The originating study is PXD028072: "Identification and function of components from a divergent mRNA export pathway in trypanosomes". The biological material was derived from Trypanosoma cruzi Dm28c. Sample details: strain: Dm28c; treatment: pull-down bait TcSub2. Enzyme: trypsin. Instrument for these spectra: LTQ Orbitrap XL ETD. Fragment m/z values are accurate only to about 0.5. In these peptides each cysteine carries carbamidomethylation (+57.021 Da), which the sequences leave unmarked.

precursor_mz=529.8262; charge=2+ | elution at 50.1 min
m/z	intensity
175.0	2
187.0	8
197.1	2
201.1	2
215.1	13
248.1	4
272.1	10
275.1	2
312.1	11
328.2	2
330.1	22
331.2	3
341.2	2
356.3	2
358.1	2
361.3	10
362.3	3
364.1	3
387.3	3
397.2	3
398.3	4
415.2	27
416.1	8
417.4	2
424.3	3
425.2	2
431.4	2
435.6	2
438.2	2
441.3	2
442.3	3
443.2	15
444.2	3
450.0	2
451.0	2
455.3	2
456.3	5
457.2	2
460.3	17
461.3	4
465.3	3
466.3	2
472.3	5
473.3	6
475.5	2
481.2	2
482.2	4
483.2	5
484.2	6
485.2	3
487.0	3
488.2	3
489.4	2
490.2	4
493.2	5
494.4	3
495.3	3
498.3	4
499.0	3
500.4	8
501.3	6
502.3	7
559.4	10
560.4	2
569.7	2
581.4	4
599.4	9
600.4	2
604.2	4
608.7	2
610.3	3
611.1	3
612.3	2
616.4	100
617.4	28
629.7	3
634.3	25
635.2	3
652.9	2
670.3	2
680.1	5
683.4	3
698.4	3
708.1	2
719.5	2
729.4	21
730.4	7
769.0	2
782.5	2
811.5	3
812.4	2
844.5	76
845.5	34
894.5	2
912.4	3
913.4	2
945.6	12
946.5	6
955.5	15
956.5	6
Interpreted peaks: 248.1 y2 +TK, 361.3 y3 +L, 460.3 y4 +V, 559.4 y5 +V, 616.4 y6 +G, 729.4 y7 +I, 844.5 y8 +D, 945.6 y9 +T, 215.1 b2 +LT, 330.1 b3 +D, 443.2 b4 +I, 500.4 b5 +G, 698.4 b7 +VV, 811.5 b8 +L, 912.4 b9 +T, 442.3 y4-H2O, 197.1 b2-H2O, 312.1 b3-H2O, 482.2 b5-H2O, 581.4 b6-H2O, 187.0 a2, 415.2 a4, 472.3 a5, 599.4 b6 or y6-NH3, 362.3 y3 isotope, 444.2 b4 isotope, 461.3 y4 isotope, 560.4 y5 isotope, 617.4 y6 isotope, 730.4 y7 isotope, 812.4 b8 isotope, 845.5 y8 isotope, 946.5 y9 isotope
Peptide call: LTDIGVVLTK (confidence 99%)
PTMs: none
Mass error: -0.4 ppm
Backbone bonds with an ion: 9 of 9
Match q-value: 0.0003
Protein's organism: Trypanosoma cruzi